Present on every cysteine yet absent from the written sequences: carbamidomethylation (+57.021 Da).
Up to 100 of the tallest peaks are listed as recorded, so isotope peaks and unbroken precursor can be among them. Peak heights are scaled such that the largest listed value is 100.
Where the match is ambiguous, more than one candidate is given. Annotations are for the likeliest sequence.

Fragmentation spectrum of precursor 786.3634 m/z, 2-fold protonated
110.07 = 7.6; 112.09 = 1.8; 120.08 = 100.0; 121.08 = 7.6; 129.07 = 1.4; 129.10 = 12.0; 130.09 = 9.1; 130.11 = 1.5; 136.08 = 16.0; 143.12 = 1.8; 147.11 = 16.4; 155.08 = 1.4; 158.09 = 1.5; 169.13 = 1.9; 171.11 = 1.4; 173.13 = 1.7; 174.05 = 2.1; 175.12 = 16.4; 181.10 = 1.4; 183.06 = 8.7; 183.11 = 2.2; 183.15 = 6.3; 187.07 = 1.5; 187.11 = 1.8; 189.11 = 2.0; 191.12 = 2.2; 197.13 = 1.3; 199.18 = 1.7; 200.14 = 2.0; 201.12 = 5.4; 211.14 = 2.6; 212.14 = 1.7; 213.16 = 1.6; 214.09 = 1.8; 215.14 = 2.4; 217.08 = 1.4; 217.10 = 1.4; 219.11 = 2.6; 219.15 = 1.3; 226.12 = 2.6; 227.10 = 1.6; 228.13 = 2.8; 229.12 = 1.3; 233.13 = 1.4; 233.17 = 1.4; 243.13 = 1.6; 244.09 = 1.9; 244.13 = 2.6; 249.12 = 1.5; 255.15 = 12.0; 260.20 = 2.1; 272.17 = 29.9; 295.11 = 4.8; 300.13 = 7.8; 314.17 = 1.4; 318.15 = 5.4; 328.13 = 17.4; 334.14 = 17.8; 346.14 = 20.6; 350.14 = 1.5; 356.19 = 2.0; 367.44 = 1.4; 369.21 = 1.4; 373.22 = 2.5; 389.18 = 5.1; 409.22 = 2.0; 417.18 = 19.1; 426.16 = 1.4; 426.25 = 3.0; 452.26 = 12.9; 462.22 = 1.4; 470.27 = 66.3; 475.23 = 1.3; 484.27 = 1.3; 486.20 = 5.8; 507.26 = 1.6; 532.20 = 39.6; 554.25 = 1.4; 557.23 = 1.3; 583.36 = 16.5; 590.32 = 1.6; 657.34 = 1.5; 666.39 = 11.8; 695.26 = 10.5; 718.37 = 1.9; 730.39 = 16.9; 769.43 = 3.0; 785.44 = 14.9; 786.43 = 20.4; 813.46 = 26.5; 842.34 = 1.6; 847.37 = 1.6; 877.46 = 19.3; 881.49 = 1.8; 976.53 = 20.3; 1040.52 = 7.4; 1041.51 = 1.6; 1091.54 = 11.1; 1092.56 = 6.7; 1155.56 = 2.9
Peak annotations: 112.09 immonium R-NH3, 120.08 immonium F, 121.08 immonium F isotope, 136.08 immonium Y, 158.09 y1-NH3+, 175.12 y1+, 183.15 IP-CO internal, 187.07 AD internal, 191.12 FA-CO internal, 211.14 IP internal, 219.11 FA internal, 255.15 y2-NH3+, 272.17 y2+, 295.11 FM[+15.9949] internal, 318.15 a3+, 328.13 b3-H2O+, 334.14 FAD internal, 346.14 b3+, 350.14 ADY internal, 356.19 y3-NH3+, 373.22 y3+, 389.18 a4+, 417.18 b4+, 426.16 DYF internal, 452.26 y4-H2O+, 470.27 y4+, 532.20 b5+, 583.36 y5+, 666.39 y6-CH4SO+, 730.39 y6+, 813.46 y7-CH4SO+, 842.34 b7+, 877.46 y7+, 976.53 y8-CH4SO+, 1040.52 y8+, 1155.56 y9+
Putative peptide: [-17.0265]-QSFADYFM[+15.9949]IPTPR
Conf.: confident, 99%
PTMs: cyclisation to pyroglutamate on the N-terminus and oxidation on M8
Chemical formula: C73H102N16O21S
Calculated monoisotopic mass: 1570.7126 Da
Error: -0.2 ppm
Intensity explained: 71%
Cleavages seen: 10 of 12
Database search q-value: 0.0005

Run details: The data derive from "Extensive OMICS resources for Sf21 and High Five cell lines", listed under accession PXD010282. Organisms in this study: Spodoptera frugiperda and Trichoplusia ni. Experimental condition: strain: Sf21; material: cells; extract: tryptic peptides, high pH reversed-phase prefractionated; method: MaxQuant Andromeda peak list, HCD FTMS. The peptides come from proteins digested with trypsin. Charge deconvolution was applied to those fragments whose charge was readable.